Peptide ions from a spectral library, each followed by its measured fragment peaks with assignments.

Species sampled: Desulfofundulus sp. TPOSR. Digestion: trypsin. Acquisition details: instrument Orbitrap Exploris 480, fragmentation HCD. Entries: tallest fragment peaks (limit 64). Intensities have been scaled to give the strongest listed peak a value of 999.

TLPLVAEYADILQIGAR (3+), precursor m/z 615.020
101.072 139 imm(Q)
136.076 270 imm(Y)
175.121 135 y(1)
183.151 170 internal LP-CO
187.145 712 a(2)
211.145 226 internal LP
215.140 284 b(2)
242.154 102 internal LQ
263.661 78
267.752 47
300.155 60 internal VAE
303.179 445 y(3)
310.214 176 internal PLV
350.139 65 internal YAD
381.252 135 internal PLVA
399.234 54 y(4)-NH3
416.265 547 y(4)
482.297 50
510.292 315 internal PLVAE
511.303 81
524.345 74 b(5)
527.295 203 y(5)-NH3
544.324 999 y(5)
657.407 936 y(6)
673.354 215
744.395 89
770.489 182 y(7)
815.459 56
859.420 658
885.520 390 y(8)
887.505 61
956.558 194 y(9)
972.510 211
1073.555 56 b(10)
1085.579 67
1119.617 160 y(10)
1120.606 66
1248.667 155 y(11)
1319.715 136 y(12)
1320.702 80
1418.775 91 y(13)
Assignment confidence: firm